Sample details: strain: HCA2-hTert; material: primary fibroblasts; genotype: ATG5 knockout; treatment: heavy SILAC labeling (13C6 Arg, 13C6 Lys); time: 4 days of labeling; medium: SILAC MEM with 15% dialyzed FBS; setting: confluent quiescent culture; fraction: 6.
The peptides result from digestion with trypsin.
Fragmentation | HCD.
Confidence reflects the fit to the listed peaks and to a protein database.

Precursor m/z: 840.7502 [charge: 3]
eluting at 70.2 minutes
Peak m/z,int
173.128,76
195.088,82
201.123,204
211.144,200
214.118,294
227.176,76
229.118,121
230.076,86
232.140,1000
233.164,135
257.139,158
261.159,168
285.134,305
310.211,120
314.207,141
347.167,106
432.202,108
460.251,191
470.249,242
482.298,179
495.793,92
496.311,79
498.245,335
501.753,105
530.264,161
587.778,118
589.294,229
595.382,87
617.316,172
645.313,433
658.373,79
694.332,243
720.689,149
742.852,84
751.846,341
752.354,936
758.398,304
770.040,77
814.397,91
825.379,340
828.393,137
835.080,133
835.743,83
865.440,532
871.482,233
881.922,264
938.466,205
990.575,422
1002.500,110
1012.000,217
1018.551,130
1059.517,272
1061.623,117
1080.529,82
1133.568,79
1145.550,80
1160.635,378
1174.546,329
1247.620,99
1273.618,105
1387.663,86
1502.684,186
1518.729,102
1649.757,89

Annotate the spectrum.
- 195.088: internal GH
- 201.123: internal LD-CO
- 214.118: b2
- 227.176: internal IL
- 229.118: internal LD
- 230.076: internal N[Deamidated]N
- 232.140: y2
- 233.164: internal FI-CO
- 257.139: internal FH-CO
- 261.159: internal FI
- 285.134: internal FH
- 347.167: y3
- 432.202: internal FHF
- 460.251: y4
- 470.249: a4
- 498.245: b4
- 501.753: y8²⁺
- 530.264: y9²⁺
- 587.778: y10²⁺
- 589.294: y5
- 617.316: a5
- 645.313: b5
- 694.332: y12²⁺
- 720.689: y18³⁺
- 751.846: y13²⁺
- 752.354: y6
- 758.398: b6
- 825.379: y14²⁺
- 828.393: b14²⁺
- 835.080: parent-NH3³⁺
- 865.440: y7
- 871.482: b7
- 881.922: y15²⁺
- 938.466: y16²⁺
- 1002.500: y8
- 1012.000: y17²⁺
- 1018.551: b8
- 1059.517: y9
- 1080.529: y18²⁺
- 1133.568: b9
- 1145.550: y19-NH3²⁺
- 1174.546: y10
- 1247.620: b10
- 1273.618: y11
- 1387.663: y12
- 1502.684: y13
- 1518.729: b13
- 1649.757: y14

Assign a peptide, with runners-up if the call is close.
VNFHFILFN[Deamidated]NVDGHLYELDGR [near certain, 99%]